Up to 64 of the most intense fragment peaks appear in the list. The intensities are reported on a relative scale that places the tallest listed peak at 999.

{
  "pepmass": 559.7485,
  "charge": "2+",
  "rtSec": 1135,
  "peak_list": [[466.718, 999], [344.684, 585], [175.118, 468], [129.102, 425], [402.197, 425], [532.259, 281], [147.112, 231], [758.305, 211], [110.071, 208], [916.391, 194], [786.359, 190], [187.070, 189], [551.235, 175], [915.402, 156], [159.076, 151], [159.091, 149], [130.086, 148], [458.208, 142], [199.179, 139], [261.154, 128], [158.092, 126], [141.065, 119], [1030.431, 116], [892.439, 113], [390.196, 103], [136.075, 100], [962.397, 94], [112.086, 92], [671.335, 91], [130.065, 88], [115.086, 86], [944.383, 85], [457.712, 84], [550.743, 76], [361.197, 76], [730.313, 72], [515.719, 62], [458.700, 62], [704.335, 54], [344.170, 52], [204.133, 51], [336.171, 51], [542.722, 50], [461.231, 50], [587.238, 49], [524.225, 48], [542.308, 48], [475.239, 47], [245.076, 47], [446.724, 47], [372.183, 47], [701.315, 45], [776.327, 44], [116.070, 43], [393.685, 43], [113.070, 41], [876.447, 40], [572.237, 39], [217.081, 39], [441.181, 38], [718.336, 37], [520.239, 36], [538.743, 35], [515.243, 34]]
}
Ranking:
1. ADEDRGNWR: 99%
Modified residues: none
Molecular formula: C45H67N17O17
Monoisotopic mass: 1117.4901 Da
Explained intensity: 65%
Cleavages seen: 7 of 8
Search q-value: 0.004
Taxon: Homo sapiens
Measured neutral mass: 1117.482 Da
Identified fragments: 112.086 = imm R-NH3, 158.092 = y1-NH3, 159.076 = a2, 159.091 = imm W, 175.118 = y1, 187.070 = b2, 217.081 = internal DE-CO, 245.076 = internal DE, 336.171 = y5-NH3(2+), 344.170 = y2-NH3, 344.684 = y5(2+), 361.197 = y2, 393.685 = y6-NH3(2+), 402.197 = y6(2+), 457.712 = y7-H2O(2+), 458.208 = y3-NH3, 466.718 = y7(2+), 475.239 = y3, 515.719 = y8-NH3(2+), 532.259 = y4, 550.743 = precursor-H2O(2+), 551.235 = precursor-NH3(2+), 587.238 = b5, 671.335 = y5-NH3, 758.305 = b7, 786.359 = y6-NH3, 915.402 = y7-NH3, 916.391 = a8, 944.383 = b8, 1030.431 = y8-NH3

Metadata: The biological source of the sample is Homo sapiens. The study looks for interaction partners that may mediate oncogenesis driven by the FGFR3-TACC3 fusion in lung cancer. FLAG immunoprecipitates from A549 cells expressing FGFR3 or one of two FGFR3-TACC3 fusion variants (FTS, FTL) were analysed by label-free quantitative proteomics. Sample details: strain: A549; material: cell lysate immunoprecipitate; extract: anti-FLAG immunoprecipitation. Protease for the digest: trypsin. The mass spectrometer used was Orbitrap Exploris 480, with HCD as the fragmentation method.